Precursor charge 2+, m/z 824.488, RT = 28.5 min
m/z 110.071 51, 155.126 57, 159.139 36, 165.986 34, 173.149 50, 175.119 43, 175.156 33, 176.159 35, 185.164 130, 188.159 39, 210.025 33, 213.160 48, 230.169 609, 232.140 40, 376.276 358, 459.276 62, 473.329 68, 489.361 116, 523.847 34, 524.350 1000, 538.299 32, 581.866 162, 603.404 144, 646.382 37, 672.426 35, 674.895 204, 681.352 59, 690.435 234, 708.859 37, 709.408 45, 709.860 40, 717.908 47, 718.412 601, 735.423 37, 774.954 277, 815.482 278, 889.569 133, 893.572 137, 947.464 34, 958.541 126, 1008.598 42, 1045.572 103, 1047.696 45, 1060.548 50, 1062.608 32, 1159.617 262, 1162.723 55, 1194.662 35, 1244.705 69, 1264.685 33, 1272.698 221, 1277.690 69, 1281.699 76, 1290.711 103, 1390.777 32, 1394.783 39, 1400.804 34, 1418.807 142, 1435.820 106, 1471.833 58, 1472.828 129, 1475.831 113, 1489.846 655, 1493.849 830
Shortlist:
- VLSGEDK[TMT6plex]SNIK[TMT6plex] [very high, 99%]
Elemental formula: C66[13C]8H128N16[15N]2O23
Monoisotopic mass: 1646.9609 Da
Matched intensity: 59%
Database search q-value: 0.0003
Annotation: 524.350: y5^2+, 230.169: intact tag, 718.412: y9^2+, 376.276: y1, 815.482: parent-H2O^2+, 774.954: y10^2+, 1159.617: b9, 690.435: y4, 1272.698: b10, 674.895: y8^2+, 581.866: y6^2+, 603.404: y3, 185.164: a2, 958.541: b7, 489.361: y2, 1435.820: y9, 1045.572: b8, 1244.705: a10, 1162.723: y6, 213.160: b2, 709.408: y9-H2O^2+, 1047.696: y5, 646.382: y7^2+, 672.426: y4-H2O

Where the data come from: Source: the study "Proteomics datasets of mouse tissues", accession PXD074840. Derived from Mus musculus. Conditions of this sample: strain: C57BL/6N; sex: male and female mixed in TMT set. Enzymatic digestion was performed using trypsin. Note that the data were acquired on Orbitrap Exploris 240 with HCD fragmentation.